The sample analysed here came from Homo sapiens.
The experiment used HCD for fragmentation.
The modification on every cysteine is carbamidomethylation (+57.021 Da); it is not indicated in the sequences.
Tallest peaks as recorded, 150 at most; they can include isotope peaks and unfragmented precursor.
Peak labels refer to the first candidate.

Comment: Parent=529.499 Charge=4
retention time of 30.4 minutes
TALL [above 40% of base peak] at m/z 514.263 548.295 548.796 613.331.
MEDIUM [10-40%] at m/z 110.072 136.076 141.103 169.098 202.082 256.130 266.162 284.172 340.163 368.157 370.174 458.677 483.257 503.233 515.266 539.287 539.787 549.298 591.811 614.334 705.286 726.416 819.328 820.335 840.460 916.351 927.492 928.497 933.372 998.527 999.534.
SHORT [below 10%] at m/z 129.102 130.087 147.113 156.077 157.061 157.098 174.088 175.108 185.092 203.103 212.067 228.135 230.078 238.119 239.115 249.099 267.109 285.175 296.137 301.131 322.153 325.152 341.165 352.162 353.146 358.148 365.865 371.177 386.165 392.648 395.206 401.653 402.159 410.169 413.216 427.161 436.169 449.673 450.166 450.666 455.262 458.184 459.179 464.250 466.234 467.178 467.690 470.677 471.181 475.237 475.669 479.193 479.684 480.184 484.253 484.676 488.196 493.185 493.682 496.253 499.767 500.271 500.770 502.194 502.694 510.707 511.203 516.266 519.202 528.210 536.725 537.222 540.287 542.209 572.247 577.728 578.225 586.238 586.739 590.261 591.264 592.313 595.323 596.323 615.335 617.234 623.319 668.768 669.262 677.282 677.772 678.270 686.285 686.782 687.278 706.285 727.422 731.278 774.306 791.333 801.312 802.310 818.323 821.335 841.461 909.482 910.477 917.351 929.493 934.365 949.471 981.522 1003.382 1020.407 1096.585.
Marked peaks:
147.11	y1 +K
284.17	y2 +H
413.22	y3 +E
514.26	y4 +T
613.33	y5 +V
726.42	y6 +I
840.46	y7 +N
927.49	y8 +S
464.25	y8 2+
998.53	y9 +A
499.77	y9 2+
548.30	y10 2+ +P
365.87	y10 3+
591.81	y11 2+ +S
203.10	b2 +TT
340.16	b3 +H
590.26	b5 +YS
705.29	b6 +D
353.15	b6 2+
819.33	b7 +N
410.17	b7 2+
933.37	b8 +N
1020.41	b9 +S
510.71	b9 2+
129.10	y1-H2O
130.09	y1-NH3
266.16	y2-H2O
395.21	y3-H2O
496.25	y4-H2O
595.32	y5-H2O
909.48	y8-H2O
539.29	y10-H2O 2+
185.09	b2-H2O
322.15	b3-H2O
572.25	b5-H2O
687.28	b6-H2O
801.31	b7-H2O
401.65	b7-NH3 2+
916.35	b8-NH3
458.18	b8-H2O 2+
458.68	b8-NH3 2+
1003.38	b9-NH3
502.19	b9-NH3 2+
586.24	b11-NH3 2+
686.29	b13-H2O 2+
686.78	b13-NH3 2+
175.11	a2
791.33	a7
141.10	internal-PA-CO
169.10	internal-PA
174.09	internal-NS-CO
202.08	internal-NS
228.14	internal-NI
230.08	internal-DN
238.12	internal-SPA-H2O
239.12	internal-TH
249.10	internal-EH-H2O
256.13	internal-SPA
267.11	internal-EH
301.13	internal-HY
368.16	internal-TEH
370.17	internal-NSPA
483.26	internal-PASNI
110.07	imm. H
136.08	imm. Y
285.18	y2 M+1
341.17	b3 M+1
371.18	internal-NSPA M+1
459.18	b8-NH3 2+ M+1
500.27	y9 2+ M+1
500.77	y9 2+ M+2
502.69	b9-NH3 2+ M+1
515.27	y4 M+1
516.27	y4 M+2
539.79	y10-H2O 2+ M+1
540.29	y10-H2O 2+ M+2
548.80	y10 2+ M+1
549.30	y10 2+ M+2
586.74	b11-NH3 2+ M+1
591.26	b5 M+1
592.31	y11 2+ M+1
596.32	y5-H2O M+1
614.33	y5 M+1
615.34	y5 M+2
706.29	b6 M+1
727.42	y6 M+1
802.31	b7-H2O M+1
820.34	b7 M+1
821.34	b7 M+2
841.46	y7 M+1
917.35	b8-NH3 M+1
928.50	y8 M+1
929.49	y8 M+2
999.53	y9 M+1
Matches:
  TTHYSDNNSPASNIVTEHK, 0.99
Elemental formula: C88H135N27O34
Protein's organism: Homo sapiens